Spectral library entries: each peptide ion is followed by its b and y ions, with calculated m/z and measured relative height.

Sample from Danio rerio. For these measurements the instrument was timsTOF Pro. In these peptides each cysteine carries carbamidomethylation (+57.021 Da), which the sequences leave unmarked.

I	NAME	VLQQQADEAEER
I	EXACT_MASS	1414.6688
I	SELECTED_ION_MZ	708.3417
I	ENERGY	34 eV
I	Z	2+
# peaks
- 213.160=49 "b2"
- 304.162=64 "y2"
- 341.218=83 "b3"
- 469.277=100 "b4"
- 504.241=78 "y4"
- 597.336=36 "b5"
- 633.284=53 "y5"
- 668.373=93 "b6"
- 748.311=64 "y6"
- 819.348=81 "y7"
- 912.442=47 "b8"
- 947.406=39 "y8"
- 1075.465=17 "y9"
- 1112.522=54 "b10"

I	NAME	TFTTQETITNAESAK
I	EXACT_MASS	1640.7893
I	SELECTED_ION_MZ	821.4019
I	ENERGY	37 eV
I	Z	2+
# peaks
- 249.123=65 "b2"
- 305.182=96 "y3"
- 350.171=60 "b3"
- 434.225=38 "y4"
- 451.219=65 "b4"
- 505.262=67 "y5"
- 579.277=36 "b5"
- 619.305=95 "y6"
- 708.320=82 "b6"
- 720.352=84 "y7"
- 809.368=98 "b7"
- 833.436=100 "y8"
- 922.452=38 "b8"
- 934.484=58 "y9"
- 1063.527=40 "y10"
- 1191.585=20 "y11"
- 1292.633=76 "y12"
- 1393.681=20 "y13"

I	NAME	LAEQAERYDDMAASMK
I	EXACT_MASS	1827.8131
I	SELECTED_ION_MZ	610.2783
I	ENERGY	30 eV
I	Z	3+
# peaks
- 254.133=100 "y5²⁺"
- 278.153=60 "y2"
- 314.171=12 "b3"
- 365.185=26 "y3"
- 436.222=55 "y4"
- 442.230=37 "b4"
- 507.260=70 "y5"
- 513.267=35 "b5"
- 594.263=49 "y10²⁺"
- 596.267=18 "b10²⁺"
- 638.300=31 "y6"
- 658.784=16 "y11²⁺"
- 694.303=49 "y12²⁺"
- 753.327=38 "y7"
- 758.332=24 "y13²⁺"
- 776.341=40 "b14²⁺"
- 822.853=35 "y14²⁺"
- 841.861=63 "b15²⁺"
- 858.372=94 "y15²⁺"
- 868.354=46 "y8"
- 1191.528=10 "b10"

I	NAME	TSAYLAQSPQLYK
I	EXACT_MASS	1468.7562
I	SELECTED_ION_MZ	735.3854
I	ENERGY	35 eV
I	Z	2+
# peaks
- 260.124=83 "b3"
- 310.176=46 "y2"
- 423.187=42 "b4"
- 423.260=28 "y3"
- 536.271=38 "b5"
- 551.319=37 "y4"
- 607.309=43 "b6"
- 648.372=100 "y5"
- 735.367=23 "b7"
- 735.404=92 "y6"
- 822.399=10 "b8"
- 863.462=43 "y7"
- 934.499=90 "y8"
- 1047.510=17 "b10"
- 1047.583=53 "y9"
- 1160.595=25 "b11"
- 1210.647=41 "y10"

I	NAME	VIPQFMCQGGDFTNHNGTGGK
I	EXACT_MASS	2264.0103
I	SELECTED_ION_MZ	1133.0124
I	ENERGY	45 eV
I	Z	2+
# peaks
- 362.203=37 "y4"
- 419.225=82 "y5"
- 438.271=16 "b4"
- 533.268=23 "y6"
- 585.340=100 "b5"
- 670.327=86 "y7"
- 716.380=16 "b6"
- 784.370=70 "y8"
- 885.417=23 "y9"
- 1004.469=16 "b8"
- 1032.486=60 "y10"
- 1061.491=81 "b9"
- 1147.513=18 "y11"
- 1261.556=49 "y13"
- 1481.655=16 "b13"

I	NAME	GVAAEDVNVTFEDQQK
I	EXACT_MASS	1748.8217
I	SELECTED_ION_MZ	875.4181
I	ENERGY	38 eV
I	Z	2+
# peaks
- 228.134=47 "b3"
- 275.171=42 "y2"
- 299.171=27 "b4"
- 403.230=46 "y3"
- 428.214=88 "b5"
- 518.257=79 "y4"
- 543.241=100 "b6"
- 642.309=47 "b7"
- 647.299=36 "y5"
- 756.352=26 "b8"
- 794.368=42 "y6"
- 855.421=56 "b9"
- 895.416=36 "y7"
- 956.468=16 "b10"
- 994.484=16 "y8"
- 1108.527=19 "y9"
- 1207.595=8 "y10"
- 1232.579=29 "b12"
- 1322.622=8 "y11"
- 1451.665=16 "y12"

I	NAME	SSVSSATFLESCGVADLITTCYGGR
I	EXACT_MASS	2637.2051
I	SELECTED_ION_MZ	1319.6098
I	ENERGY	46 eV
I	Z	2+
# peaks
- 289.162=22 "y3"
- 452.225=47 "y4"
- 519.241=11 "b6"
- 612.256=49 "y5"
- 620.289=21 "b7"
- 713.304=60 "y6"
- 767.357=14 "b8"
- 814.351=56 "y7"
- 880.441=28 "b9"
- 927.435=29 "y8"
- 1009.484=12 "b10"
- 1040.519=25 "y9"
- 1096.516=40 "b11"
- 1226.583=24 "y11"
- 1325.652=100 "y12"
- 1412.636=11 "b14"

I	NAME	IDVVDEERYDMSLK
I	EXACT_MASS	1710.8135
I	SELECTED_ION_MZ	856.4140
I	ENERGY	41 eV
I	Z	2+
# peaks
- 229.118=69 "b2"
- 260.197=44 "y2"
- 328.187=100 "b3"
- 347.229=93 "y3"
- 427.255=42 "b4"
- 478.269=63 "y4"
- 542.282=47 "b5"
- 671.325=48 "b6"
- 756.360=24 "y6"
- 800.367=49 "b7"
- 912.461=52 "y7"
- 956.468=24 "b8"
- 1041.503=9 "y8"
- 1170.546=26 "y9"
- 1234.559=34 "b10"
- 1285.573=11 "y10"
- 1565.715=11 "b13"

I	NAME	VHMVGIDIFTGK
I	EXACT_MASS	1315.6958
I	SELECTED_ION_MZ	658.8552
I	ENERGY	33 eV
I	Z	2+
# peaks
- 237.135=47 "b2"
- 305.182=71 "y3"
- 368.175=83 "b3"
- 452.250=57 "y4"
- 467.243=100 "b4"
- 524.265=53 "b5"
- 565.334=57 "y5"
- 637.349=40 "b6"
- 680.361=26 "y6"
- 752.376=58 "b7"
- 793.445=33 "y7"
- 850.467=85 "y8"
- 865.460=62 "b8"
- 949.535=53 "y9"
- 1012.528=32 "b9"
- 1080.576=70 "y10"
- 1113.576=10 "b10"

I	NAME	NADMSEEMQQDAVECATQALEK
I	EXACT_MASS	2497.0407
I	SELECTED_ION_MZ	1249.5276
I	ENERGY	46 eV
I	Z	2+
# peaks
- 276.155=25 "y2"
- 301.114=36 "b3"
- 389.239=100 "y3"
- 432.155=47 "b4"
- 460.277=39 "y4"
- 519.187=45 "b5"
- 588.335=29 "y5"
- 648.229=18 "b6"
- 689.383=43 "y6"
- 760.420=34 "y7"
- 777.272=31 "b7"
- 908.312=51 "b8"
- 920.451=66 "y8"
- 1036.371=44 "b9"
- 1049.493=22 "y9"
- 1148.562=32 "y10"
- 1164.430=10 "b10"
- 1219.599=29 "y11"
- 1279.457=40 "b11"
- 1449.562=30 "b13"
- 1590.743=10 "y14"

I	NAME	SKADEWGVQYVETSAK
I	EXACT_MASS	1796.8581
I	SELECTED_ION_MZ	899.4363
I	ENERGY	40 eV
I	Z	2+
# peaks
- 216.134=27 "b2"
- 218.150=74 "y2"
- 287.171=42 "b3"
- 305.182=78 "y3"
- 402.198=76 "b4"
- 406.230=14 "y4"
- 531.241=24 "b5"
- 535.272=100 "y5"
- 634.341=54 "y6"
- 717.320=88 "b6"
- 774.342=63 "b7"
- 797.404=46 "y7"
- 873.410=26 "b8"
- 1081.552=55 "y10"
- 1263.600=23 "b11"
- 1651.760=38 "b15"